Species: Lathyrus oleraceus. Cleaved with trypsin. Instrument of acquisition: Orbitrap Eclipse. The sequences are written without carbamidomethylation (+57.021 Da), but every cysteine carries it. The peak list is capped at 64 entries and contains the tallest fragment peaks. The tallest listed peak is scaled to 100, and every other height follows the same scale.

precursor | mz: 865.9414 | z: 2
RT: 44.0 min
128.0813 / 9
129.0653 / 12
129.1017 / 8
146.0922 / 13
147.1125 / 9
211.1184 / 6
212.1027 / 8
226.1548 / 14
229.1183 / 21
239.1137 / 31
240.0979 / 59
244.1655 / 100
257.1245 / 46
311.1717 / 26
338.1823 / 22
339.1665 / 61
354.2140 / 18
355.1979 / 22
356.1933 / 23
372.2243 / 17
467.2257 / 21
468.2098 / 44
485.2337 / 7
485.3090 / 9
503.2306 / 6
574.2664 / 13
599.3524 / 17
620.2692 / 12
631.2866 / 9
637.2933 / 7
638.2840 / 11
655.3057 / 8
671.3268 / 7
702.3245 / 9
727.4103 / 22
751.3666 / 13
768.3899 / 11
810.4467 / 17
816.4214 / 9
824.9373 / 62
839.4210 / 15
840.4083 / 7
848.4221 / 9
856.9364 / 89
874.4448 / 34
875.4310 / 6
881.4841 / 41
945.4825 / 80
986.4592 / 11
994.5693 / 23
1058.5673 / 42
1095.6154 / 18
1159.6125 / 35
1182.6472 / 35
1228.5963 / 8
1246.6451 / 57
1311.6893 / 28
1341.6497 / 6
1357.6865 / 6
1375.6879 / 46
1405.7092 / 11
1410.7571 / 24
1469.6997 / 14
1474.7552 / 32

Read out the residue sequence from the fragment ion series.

The precursor sits at m/z 865.9414 with charge 2+, so the neutral mass is 1729.868 Da.

Beginning at water plus a proton (19.018), read the y ions from the C-terminus:
y1 147.1125: +128.0947 = K
y2 244.1655: +97.0530 = P
y3 372.2243: +128.0588 = Q
y4 485.3090: +113.0847 = L/I
y5 599.3524: +114.0434 = N
y6 727.4103: +128.0579 = Q
y7 874.4448: +147.0345 = M(+15.99)
y8 945.4825: +71.0377 = A
y9 1058.5673: +113.0848 = L/I
y10 1159.6125: +101.0452 = T
y11 1246.6451: +87.0326 = S
y12 1375.6879: +129.0428 = E
y13 1474.7552: +99.0673 = V
Difference between MH+ and the last y ion: 256.12 = perhaps Q + Q

The b ions, taken from the N-terminus, build up from a proton (1.007):
b2 257.1245: +256.1172 = perhaps Q + Q
b3 356.1933: +99.0688 = V
b4 485.2337: +129.0404 = E

Partial sequence: [256.1172]VESTLAM[Oxidation]QNLQPK. Leu and Ile weigh the same, so both are written L.

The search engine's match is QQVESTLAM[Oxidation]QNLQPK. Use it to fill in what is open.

The gap of 256.1172 is QQ, calculated 256.117.
Peptide mass: 1729.867 Da (calculated).

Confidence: almost certain
Peak assignments: [(147.1125, "y1"), (244.1655, "y2"), (372.2243, "y3"), (485.3090, "y4"), (599.3524, "y5"), (727.4103, "y6"), (874.4448, "y7"), (945.4825, "y8"), (1058.5673, "y9"), (1159.6125, "y10"), (1246.6451, "y11"), (1375.6879, "y12"), (1474.7552, "y13"), (257.1245, "b2"), (356.1933, "b3"), (485.2337, "b4"), (129.1017, "y1-18"), (226.1548, "y2-18"), (354.2140, "y3-18"), (355.1979, "y3-17"), (810.4467, "y7-64"), (881.4841, "y8-64"), (994.5693, "y9-64"), (1095.6154, "y10-64"), (1182.6472, "y11-64"), (1311.6893, "y12-64"), (1357.6865, "y12-18"), (1410.7571, "y13-64"), (239.1137, "b2-18"), (240.0979, "b2-17"), (338.1823, "b3-18"), (339.1665, "b3-17"), (467.2257, "b4-18"), (468.2098, "b4-17"), (655.3057, "b6-18"), (768.3899, "b7-18"), (839.4210, "b8-18"), (840.4083, "b8-17"), (986.4592, "b9-18"), (1341.6497, "b12-18"), (1469.6997, "b13-18"), (856.9364, "parent-18^2"), (229.1183, "internal-VE"), (503.2306, "internal-M[Oxidation]QNL")]